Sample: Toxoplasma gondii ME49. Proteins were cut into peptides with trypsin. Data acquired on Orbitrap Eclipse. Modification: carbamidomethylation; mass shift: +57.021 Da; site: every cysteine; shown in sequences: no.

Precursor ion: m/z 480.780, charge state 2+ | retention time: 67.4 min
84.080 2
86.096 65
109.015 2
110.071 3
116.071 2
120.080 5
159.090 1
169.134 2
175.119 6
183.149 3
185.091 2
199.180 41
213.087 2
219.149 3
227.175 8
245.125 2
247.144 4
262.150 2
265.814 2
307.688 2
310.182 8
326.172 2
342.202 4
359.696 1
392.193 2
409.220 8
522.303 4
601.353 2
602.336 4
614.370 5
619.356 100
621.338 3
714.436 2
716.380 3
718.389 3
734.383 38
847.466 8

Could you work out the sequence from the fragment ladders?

Neutral mass 959.545 Da (precursor m/z 480.780, 2+).

In the y series, reading runs from the C-terminus and begins at water plus a proton (19.018):
y1 175.119: +156.101 = R
y2 262.150: +87.031 = S
y3 409.220: +147.070 = F
y4 522.303: +113.083 = L/I
y5 619.356: +97.053 = P
y6 734.383: +115.027 = D
y7 847.466: +113.083 = L/I
Mass difference, last y ion to MH+: 113.09 = L/I

b series, reading in from the N-terminus, initial value a proton (1.007):
b2 227.175: +226.168 = tentatively L/I + L/I
b3 342.202: +115.027 = D

The spectrum matches IIDPIFSR, whose calculated mass is 959.544 Da. The steps do not tell L from I, so the letters chosen there are not shown by the ladders.

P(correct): 0.99
Peaks accounted for: L/I immonium at 86.10 | F immonium at 120.08 | y1+ at 175.12 | internal DP-CO at 185.09 | a2+ at 199.18 | internal DP at 213.09 | b2+ at 227.18 | y2-NH3+ at 245.13 | y2+ at 262.15 | y5++ at 310.18 | internal IDP at 326.17 | b3+ at 342.20 | y3-NH3+ at 392.19 | y3+ at 409.22 | y4+ at 522.30 | y5+ at 619.36 | y6+ at 734.38 | y7+ at 847.47